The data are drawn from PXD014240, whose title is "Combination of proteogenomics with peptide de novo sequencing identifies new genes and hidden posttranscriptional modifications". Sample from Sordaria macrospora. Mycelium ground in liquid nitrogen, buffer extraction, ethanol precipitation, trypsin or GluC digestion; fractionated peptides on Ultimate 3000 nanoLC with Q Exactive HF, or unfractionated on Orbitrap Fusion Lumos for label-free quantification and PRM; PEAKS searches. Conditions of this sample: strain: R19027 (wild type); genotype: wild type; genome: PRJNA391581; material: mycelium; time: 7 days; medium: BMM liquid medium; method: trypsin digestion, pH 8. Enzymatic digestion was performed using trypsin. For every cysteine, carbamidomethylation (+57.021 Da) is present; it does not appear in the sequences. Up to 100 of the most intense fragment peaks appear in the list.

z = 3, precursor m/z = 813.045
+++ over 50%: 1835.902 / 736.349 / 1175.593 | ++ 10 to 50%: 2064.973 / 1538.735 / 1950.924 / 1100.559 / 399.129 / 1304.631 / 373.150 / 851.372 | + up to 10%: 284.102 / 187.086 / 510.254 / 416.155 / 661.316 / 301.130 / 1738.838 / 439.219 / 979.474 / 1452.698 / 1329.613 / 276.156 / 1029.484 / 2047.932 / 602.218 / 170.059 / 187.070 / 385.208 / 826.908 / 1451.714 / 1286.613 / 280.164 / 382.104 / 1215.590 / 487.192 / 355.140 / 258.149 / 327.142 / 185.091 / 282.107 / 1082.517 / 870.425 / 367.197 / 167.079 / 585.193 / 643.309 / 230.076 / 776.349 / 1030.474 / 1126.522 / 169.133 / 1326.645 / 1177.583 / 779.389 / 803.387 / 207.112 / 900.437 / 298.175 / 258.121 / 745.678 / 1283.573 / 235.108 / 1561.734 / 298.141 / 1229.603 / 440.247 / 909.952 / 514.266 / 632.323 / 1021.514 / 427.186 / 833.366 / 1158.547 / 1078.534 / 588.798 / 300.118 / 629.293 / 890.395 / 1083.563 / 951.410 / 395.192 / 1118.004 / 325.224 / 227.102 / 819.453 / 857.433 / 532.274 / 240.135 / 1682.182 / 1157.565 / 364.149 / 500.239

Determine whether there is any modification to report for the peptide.
No, nothing to report.

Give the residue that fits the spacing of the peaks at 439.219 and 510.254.
gap=71.035; residue=alanine (A); residue mass=71.037

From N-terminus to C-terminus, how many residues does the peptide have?
Peptide length = 21 residues.

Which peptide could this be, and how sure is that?
DAWNDPSLSFEPVKDPEAYEK
Confidence in the match: 0.99
Not ruled out: none

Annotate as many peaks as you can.
y16 (1835.902), y6 (736.349), y10 (1175.593), y18 (2064.973), y13 (1538.735), y17 (1950.924), y11 (1304.631), b3 (373.150), y7 (851.372), y4 (510.254), int(WND) (416.155), int(PSLSFE) (661.316), int(WN) (301.130), y15 (1738.838), y3 (439.219), y8 (979.474), y2 (276.156), y18-NH3 (2047.932), b5 (602.218), b2 (187.070), int(PSLS) (385.208), y12 (1451.714), y11-H2O (1286.613), int(PSL-H2O) (280.164), b4 (487.192), b3-H2O (355.140), y2-H2O (258.149), int(PS) (185.091), int(DPS-H2O) (282.107), int(PS-H2O) (167.079), b5-NH3 (585.193), int(ND) (230.076), int(SF-CO) (207.112), int(PSL) (298.175), int(AW) (258.121), int(SF) (235.108), int(PEA) (298.141), int(PVKD) (440.247), y16-NH3++ (909.952), y7-H2O (833.366), y9 (1078.534), int(DPS) (300.118), int(PVK) (325.224), int(EP) (227.102), int(PSLSF) (532.274), y10-H2O (1157.565), int(SFE) (364.149)

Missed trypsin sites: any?
1, located after K14.

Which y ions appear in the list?
y2, y3, y4, y6, y7, y8, y9, y10, y11, y12, y13, y15, y16, y17 and y18.